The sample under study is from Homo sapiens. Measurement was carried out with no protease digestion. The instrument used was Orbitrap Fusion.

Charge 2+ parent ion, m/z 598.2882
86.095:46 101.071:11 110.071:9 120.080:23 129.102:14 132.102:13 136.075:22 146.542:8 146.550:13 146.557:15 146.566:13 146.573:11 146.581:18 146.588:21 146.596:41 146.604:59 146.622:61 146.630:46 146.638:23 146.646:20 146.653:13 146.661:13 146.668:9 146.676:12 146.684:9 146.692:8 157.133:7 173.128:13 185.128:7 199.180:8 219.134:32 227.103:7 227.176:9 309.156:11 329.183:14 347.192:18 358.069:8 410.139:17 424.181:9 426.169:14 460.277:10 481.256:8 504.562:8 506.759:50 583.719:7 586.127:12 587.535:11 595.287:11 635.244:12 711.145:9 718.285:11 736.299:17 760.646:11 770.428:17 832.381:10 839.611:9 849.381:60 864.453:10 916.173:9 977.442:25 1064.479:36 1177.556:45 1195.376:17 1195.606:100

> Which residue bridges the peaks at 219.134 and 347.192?
The spacing of 128.058 matches glutamine (Q), whose residue mass is 128.059.

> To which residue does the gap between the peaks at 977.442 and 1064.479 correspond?
A difference of 87.037 is observed; it matches serine (S), residue mass 87.032.

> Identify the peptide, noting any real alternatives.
{"FM[Oxidation]DPQTIQSI": "high"}

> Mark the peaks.
132.102 (y1+); 219.134 (y2+); 347.192 (y3+); 460.277 (y4+); 410.139 (b3+); 635.244 (b5+); 736.299 (b6+); 849.381 (b7+); 977.442 (b8+); 1064.479 (b9+); 329.183 (y3-H2O+); 718.285 (b6-H2O+); 86.095 (Imm-L/I); 101.071 (Imm-Q); 120.080 (Imm-F)

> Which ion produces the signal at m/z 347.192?
Ion y3+ is the peak at m/z 347.192: the last 3 residues (QSI), charge 1+.

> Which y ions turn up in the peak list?
y1, y2, y3 and y4.

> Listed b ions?
b3, b5, b6, b7, b8 and b9.